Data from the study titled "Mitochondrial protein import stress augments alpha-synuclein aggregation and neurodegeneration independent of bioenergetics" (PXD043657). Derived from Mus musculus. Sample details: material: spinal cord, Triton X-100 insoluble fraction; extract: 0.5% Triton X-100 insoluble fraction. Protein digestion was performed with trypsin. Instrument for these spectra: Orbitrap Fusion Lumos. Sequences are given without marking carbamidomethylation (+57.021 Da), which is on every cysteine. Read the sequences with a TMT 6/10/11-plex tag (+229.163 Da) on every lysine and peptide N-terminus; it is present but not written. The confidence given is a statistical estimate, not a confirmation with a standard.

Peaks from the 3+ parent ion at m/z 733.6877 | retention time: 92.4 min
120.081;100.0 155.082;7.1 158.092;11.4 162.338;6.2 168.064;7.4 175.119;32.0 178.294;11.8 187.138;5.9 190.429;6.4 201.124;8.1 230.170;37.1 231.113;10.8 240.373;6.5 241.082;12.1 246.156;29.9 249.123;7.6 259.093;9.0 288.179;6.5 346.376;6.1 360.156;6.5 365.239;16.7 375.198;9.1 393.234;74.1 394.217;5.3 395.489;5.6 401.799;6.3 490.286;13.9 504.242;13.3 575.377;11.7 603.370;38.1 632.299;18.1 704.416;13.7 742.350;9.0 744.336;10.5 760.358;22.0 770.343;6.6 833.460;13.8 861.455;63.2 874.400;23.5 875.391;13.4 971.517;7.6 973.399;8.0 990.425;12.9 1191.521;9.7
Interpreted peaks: {"y1": 175.119, "y2": 246.156, "y3": 375.198, "y4": 504.242, "y5": 632.299, "y6": 760.358, "y7": 874.400, "y10": 1191.521, "b1": 393.234, "b2": 490.286, "b3": 603.370, "b5": 861.455, "y1-NH3": 158.092, "y6-H2O": 742.350, "a1": 365.239, "a3": 575.377, "a5": 833.460, "FT-H2O internal": 231.113, "EE-H2O internal": 241.082, "FT internal": 249.123, "EE internal": 259.093, "imm(F)": 120.081, "intact tag": 230.170}
Leading candidate: YPLEEFTTDNQQEEAR
Estimated probability: 0.99
Mods: only the fixed ones
Formula: C92[13C]4H144N23[15N]O35
Theoretical neutral mass: 2198.0330 Da
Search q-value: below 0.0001
Organism: Mus musculus
Neutral mass: 2198.041 Da
Residues the ladder does not order: T7-D9